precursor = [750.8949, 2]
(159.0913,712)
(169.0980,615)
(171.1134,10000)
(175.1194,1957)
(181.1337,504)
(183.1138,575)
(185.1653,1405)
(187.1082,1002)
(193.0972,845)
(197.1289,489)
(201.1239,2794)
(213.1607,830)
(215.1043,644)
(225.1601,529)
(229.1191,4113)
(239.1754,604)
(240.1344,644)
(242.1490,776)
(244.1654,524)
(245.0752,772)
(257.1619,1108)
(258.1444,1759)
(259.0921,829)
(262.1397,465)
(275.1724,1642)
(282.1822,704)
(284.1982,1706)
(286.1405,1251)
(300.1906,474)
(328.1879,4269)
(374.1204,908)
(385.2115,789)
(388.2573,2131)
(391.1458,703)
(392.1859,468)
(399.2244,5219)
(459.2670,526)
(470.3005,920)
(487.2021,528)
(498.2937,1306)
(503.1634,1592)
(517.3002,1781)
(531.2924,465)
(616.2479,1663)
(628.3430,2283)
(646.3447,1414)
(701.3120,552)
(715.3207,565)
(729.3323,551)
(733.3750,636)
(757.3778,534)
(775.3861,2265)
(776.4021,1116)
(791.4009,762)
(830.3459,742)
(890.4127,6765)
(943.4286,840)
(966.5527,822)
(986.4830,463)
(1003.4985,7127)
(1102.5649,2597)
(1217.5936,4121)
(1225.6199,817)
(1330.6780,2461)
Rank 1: AVLDVIDEEELQK
Certainty: 99%
Mods: none; Formula: C65H109N15O25; Theoretical neutral mass: 1499.7719 Da; Precursor error: +2.2 ppm; Intensity explained: 74%; Bond coverage: 10 of 12; Protein match: Alanine--glyoxylate aminotransferase 2, mitochondrial (A0A8R1WNI7); Location: 362-374; Precursor neutral mass: 1499.775 Da
Ions assigned:
m/z 171.1134: b2
m/z 185.1653: int VL-CO
m/z 187.1082: int DV-CO
m/z 201.1239: int LD-CO
m/z 213.1607: int VL
m/z 215.1043: int DV
m/z 229.1191: int LD
m/z 242.1490: int LQ
m/z 257.1619: y2-H2O
m/z 258.1444: y2-NH3
m/z 259.0921: int EE
m/z 275.1724: y2
m/z 284.1982: b3
m/z 328.1879: int VLD
m/z 374.1204: int DEE
m/z 388.2573: y3
m/z 399.2244: b4
m/z 470.3005: a5
m/z 487.2021: int IDEE
m/z 498.2937: b5
m/z 503.1634: int DEEE
m/z 517.3002: y4
m/z 646.3447: y5
m/z 757.3778: y6-H2O
m/z 775.3861: y6
m/z 890.4127: y7
m/z 1003.4985: y8
m/z 1102.5649: y9
m/z 1217.5936: y10
m/z 1330.6780: y11

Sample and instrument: Organism: Bombyx mori. Sample conditions: material: whole animal; time: pupa, day 3 post-pupation; stage: pupa. Cleavage enzyme: trypsin. Peptides were fragmented with HCD and the spectra were recorded on Orbitrap Exploris 480.